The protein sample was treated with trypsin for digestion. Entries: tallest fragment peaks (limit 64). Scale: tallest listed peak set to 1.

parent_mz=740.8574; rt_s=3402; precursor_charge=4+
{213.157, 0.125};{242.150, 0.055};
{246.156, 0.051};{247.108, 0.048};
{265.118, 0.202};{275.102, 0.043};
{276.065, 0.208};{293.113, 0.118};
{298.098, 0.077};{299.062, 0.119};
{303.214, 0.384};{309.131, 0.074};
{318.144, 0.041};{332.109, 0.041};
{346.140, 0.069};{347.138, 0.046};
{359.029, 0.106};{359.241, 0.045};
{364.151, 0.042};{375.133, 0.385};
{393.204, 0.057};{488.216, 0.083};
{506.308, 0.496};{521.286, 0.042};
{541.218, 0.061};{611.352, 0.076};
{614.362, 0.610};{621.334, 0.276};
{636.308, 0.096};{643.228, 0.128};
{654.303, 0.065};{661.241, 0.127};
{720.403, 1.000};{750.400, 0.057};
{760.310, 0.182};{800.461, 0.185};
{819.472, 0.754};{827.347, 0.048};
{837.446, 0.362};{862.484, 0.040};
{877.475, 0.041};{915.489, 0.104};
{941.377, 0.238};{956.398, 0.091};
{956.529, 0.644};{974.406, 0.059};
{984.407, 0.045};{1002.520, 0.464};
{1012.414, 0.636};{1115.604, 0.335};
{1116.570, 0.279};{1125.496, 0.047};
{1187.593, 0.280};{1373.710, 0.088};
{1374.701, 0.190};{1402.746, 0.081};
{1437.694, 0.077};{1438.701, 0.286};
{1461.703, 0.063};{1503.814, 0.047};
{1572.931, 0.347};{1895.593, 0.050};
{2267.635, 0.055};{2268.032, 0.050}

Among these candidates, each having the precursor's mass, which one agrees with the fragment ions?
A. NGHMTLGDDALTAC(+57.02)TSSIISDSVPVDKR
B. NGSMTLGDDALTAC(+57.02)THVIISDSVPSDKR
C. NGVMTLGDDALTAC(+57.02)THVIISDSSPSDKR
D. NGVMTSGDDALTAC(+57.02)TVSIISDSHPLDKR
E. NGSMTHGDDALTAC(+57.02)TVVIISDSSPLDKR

Select A (NGHMTLGDDALTAC(+57.02)TSSIISDSVPVDKR).

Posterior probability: 0.99
Fragment matches:
b10+: 1012.414
y5+: 614.362
y9+: 1002.520
y2+: 303.214
y10+: 1115.604
b9+: 941.377
y7+: 800.461
y8+: 915.489
y13+: 1402.746
b3+: 309.131
b6+: 654.303
b5+: 541.218
b11+: 1125.496
Likely also present: IVC(+57.02)DVIQAM(+15.99)EDTKPFSEDLLDAM(+15.99)KR, charge 4, m/z 739.86; its peaks: b2+ 213.157, b4+ 488.216, y4+ 521.286, y7+ 862.484, y12+ 1437.694